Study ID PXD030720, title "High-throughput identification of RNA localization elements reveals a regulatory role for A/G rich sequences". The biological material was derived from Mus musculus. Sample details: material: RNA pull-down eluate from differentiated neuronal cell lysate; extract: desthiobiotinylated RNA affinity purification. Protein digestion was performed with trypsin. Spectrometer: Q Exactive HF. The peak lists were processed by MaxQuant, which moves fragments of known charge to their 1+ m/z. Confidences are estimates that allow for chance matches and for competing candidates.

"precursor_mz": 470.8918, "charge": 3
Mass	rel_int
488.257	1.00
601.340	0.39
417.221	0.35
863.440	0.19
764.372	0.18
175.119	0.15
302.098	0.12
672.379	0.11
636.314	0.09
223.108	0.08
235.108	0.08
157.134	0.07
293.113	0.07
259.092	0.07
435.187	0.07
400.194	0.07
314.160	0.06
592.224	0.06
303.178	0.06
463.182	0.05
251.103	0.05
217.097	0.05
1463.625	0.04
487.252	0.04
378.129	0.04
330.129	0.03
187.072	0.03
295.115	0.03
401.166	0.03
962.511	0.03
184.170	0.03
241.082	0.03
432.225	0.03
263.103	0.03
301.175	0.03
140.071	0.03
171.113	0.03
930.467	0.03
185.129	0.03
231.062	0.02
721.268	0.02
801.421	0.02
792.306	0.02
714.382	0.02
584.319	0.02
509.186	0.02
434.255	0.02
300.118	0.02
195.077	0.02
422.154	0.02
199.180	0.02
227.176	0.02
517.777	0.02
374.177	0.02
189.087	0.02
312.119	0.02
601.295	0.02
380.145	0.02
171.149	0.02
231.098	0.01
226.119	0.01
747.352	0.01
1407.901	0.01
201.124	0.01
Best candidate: ETSYEEALANQR
Assignment confidence: 90%
Elemental formula: C58H91N17O24; Precursor error: +8.0 ppm; Source protein: Ribosome-binding protein 1 (Rrbp1, Q99PL5); Measured neutral mass: 1409.654 Da; Order not fixed by the main ion series: E1-T2, S3-Y4
Ion assignments: 175.119 (y1 +R), 303.178 (y2 +Q), 417.221 (y3 +N), 488.257 (y4 +A), 601.340 (y5 +L), 301.175 (y5^2), 672.379 (y6 +A), 801.421 (y7 +E), 930.467 (y8 +E), 231.098 (b2 +ET), 400.194 (y3-17), 584.319 (y5-17), 300.118 (b3-18), 463.182 (b4-18), 592.224 (b5-18), 721.268 (b6-18), 792.306 (b7-18), 157.134 (internal AL-28), 185.129 (internal AL), 189.087 (internal TS), 223.108 (internal SY-28), 241.082 (internal EE-18), 251.103 (internal SY), 259.092 (internal EE), 293.113 (internal YE), 312.119 (internal EEA-18), 330.129 (internal EEA), 380.145 (internal SYE), 422.154 (internal YEE), 509.186 (internal SYEE)